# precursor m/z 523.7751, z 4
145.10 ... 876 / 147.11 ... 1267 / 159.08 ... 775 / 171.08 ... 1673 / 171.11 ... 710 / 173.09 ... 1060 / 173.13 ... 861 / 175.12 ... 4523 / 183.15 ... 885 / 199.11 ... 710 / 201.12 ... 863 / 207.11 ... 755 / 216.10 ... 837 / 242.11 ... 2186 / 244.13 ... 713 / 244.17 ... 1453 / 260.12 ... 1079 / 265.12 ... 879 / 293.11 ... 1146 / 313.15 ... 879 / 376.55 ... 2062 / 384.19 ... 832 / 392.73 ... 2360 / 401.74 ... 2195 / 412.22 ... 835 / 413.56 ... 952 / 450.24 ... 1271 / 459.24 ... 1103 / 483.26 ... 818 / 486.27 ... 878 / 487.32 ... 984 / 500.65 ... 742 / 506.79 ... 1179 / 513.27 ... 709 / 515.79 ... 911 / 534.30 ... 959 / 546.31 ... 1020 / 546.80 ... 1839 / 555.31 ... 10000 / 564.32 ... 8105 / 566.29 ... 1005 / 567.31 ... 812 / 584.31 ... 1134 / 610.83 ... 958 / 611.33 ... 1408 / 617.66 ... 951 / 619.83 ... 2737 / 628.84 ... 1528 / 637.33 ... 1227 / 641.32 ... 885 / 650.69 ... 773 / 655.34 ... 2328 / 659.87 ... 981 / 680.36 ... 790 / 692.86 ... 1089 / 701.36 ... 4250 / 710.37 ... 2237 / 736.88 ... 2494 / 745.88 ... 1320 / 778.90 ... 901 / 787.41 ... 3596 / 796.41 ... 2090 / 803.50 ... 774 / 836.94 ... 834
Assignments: 175.12: y1, 487.32: y3, 244.17: y3²⁺, 401.74: y6²⁺, 515.79: y8²⁺, 564.32: y9²⁺, 376.55: y9³⁺, 628.84: y10²⁺, 710.37: y11²⁺, 745.88: y12²⁺, 796.41: y13²⁺, 244.13: b3, 392.73: y6-H2O²⁺, 450.24: y7-H2O²⁺, 506.79: y8-H2O²⁺, 555.31: y9-H2O²⁺, 619.83: y10-H2O²⁺, 701.36: y11-H2O²⁺, 736.88: y12-H2O²⁺, 787.41: y13-H2O²⁺, 836.94: y14-H2O²⁺, 313.15: b4-H2O, 384.19: b5-H2O, 483.26: b6-H2O, 584.31: b7-H2O, 655.34: b8-H2O, 145.10: AT-CO internal, 159.08: SA internal, 171.11: AV internal, 173.09: AT internal, 173.13: VT-CO internal, 201.12: VT internal, 242.11: ATS-H2O internal, 260.12: ATS internal, 265.12: YE-CO internal, 293.11: YE internal, 641.32: PLDSLD internal
Putative IDs:
* AATSAVTAYEPLDSLDRRR (0.99)
Formula: C88H146N28O31 | Calculated mass: 2091.0709 Da | Precursor error: +0.2 ppm | Cleavages seen: 10 of 18 | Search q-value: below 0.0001 | Neutral mass: 2091.071 Da

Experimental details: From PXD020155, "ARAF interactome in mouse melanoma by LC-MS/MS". The sample originates from Mus musculus. Conditions of this sample: strain: NRAS-mutated mouse melanoma cells; material: cultured melanoma cells; medium: HAM F-12 with 10% fetal bovine serum; extract: anti-ARAF immunoprecipitation, on-bead tryptic digest. enzyme=trypsin. Fragmentation: HCD; instrument: Q Exactive HF-X.